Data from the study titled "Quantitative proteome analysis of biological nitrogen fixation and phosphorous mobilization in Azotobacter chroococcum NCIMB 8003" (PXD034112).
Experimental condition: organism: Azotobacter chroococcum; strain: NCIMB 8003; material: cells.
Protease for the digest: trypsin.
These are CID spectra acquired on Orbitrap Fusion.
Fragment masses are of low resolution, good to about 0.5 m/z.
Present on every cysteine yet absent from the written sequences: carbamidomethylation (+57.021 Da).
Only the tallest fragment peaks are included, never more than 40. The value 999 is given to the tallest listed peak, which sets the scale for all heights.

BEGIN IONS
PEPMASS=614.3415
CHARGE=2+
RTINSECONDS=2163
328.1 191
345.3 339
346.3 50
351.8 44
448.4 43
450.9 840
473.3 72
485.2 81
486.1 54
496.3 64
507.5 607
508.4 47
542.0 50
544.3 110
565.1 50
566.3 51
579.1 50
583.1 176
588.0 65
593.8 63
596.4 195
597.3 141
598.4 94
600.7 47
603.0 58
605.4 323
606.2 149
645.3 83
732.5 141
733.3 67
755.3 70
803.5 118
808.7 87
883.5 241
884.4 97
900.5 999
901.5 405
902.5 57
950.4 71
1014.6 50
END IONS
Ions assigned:
345.3 → y3 +PTK
473.3 → y4 +Q
544.3 → y5 +A
645.3 → y6 +T
732.5 → y7 +S
803.5 → y8 +A
900.5 → y9 +P
450.9 → y9++
507.5 → y10++ +L
565.1 → y11++ +D
328.1 → b3 +VDL
496.3 → b5 +PA
755.3 → b8 +STA
883.5 → b9 +Q
566.3 → b6-NH3
605.4 → parent-H2O++
733.3 → y7 isotope
884.4 → b9 isotope
901.5 → y9 isotope
Match: VDLPASTAQPTK (prob. 99%)
Mods: none | Chemical formula: C53H90N14O19 | Calculated monoisotopic mass: 1226.6507 Da | Cleavages seen: 9 of 11